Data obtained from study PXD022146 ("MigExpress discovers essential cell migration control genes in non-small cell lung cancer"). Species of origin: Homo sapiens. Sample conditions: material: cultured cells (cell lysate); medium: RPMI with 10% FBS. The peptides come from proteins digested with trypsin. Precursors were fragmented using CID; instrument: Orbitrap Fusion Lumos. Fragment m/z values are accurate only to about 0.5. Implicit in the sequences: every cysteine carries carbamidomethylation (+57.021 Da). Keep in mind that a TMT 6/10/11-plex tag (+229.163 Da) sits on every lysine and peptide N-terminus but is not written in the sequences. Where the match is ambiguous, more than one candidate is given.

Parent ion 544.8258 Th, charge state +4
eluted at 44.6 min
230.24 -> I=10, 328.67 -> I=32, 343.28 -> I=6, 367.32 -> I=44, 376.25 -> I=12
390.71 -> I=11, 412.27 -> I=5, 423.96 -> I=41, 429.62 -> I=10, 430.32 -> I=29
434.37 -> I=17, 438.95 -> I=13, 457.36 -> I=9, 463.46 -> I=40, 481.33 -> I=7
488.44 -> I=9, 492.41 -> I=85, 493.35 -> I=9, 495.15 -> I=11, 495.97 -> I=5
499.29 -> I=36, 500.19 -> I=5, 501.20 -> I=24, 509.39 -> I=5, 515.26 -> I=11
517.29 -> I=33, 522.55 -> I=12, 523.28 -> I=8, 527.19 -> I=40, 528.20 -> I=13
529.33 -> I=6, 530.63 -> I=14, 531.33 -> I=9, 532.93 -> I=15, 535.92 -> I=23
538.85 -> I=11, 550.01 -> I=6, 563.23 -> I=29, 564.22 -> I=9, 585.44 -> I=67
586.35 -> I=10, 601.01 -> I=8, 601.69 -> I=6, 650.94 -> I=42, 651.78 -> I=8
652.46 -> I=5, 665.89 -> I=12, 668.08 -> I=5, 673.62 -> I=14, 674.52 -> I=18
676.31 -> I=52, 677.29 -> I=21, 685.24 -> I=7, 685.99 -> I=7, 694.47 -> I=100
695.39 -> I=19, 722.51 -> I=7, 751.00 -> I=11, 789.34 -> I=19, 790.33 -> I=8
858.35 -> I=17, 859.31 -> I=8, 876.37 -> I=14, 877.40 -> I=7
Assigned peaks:
ion	m/z
y2++	367.32
y1	376.25
y6+++	390.71
y3++	423.96
y7+++	434.37
b6++	438.95
y8+++	463.46
y4++	492.41
y9+++	501.20
y10+++	538.85
y5++	550.01
b3	563.23
b3 isotope	564.22
y6++	585.44
y7++	650.94
b10++	665.89
b4	676.31
b4 isotope	677.29
y8++	694.47
b11++	722.51
y9++	751.00
b5	789.34
b5 isotope	790.33
b6	876.37
b6 isotope	877.40
Call: FADILSMADHLKK
Confidence: firm
Precursor error: +2.1 ppm | Protein's organism: Homo sapiens | Order taken from the database: F1-D3